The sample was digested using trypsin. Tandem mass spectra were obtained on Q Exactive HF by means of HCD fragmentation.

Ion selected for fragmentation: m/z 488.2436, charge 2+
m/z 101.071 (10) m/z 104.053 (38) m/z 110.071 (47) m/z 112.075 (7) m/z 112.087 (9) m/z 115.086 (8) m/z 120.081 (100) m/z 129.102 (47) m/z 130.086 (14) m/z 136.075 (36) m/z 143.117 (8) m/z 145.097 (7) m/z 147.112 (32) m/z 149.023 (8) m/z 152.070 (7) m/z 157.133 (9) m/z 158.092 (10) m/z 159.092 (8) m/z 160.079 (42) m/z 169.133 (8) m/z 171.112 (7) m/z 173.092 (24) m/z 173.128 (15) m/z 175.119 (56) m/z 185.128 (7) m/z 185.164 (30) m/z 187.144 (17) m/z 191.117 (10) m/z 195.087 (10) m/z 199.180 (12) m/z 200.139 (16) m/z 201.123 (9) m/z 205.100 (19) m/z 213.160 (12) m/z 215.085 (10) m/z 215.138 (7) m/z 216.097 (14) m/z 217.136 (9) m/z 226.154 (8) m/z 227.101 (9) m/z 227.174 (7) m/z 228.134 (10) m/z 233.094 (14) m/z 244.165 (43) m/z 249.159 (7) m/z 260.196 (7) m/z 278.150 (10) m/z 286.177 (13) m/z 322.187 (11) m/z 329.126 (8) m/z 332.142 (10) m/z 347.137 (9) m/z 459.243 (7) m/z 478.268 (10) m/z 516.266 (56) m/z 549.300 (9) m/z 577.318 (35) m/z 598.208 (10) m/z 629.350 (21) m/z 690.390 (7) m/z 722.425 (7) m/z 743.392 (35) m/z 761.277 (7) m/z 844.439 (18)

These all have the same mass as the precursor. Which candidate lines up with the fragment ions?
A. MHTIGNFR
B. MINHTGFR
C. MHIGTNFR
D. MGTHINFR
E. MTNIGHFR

(E)

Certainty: 99%
Marked peaks: 175.119 = y1 | 322.187 = y2 | 459.243 = y3 | 516.266 = y4 | 629.350 = y5 | 743.392 = y6 | 844.439 = y7 | 233.094 = b2 | 347.137 = b3 | 158.092 = y1-NH3 | 215.085 = b2-H2O | 329.126 = b3-H2O | 205.100 = a2 | 143.117 = internal-IG-CO | 171.112 = internal-IG | 195.087 = internal-GH | 200.139 = internal-NI-CO | 216.097 = internal-TN | 228.134 = internal-NI | 104.053 = imm(M) | 110.071 = imm(H) | 112.087 = imm(R-NH3) | 120.081 = imm(F)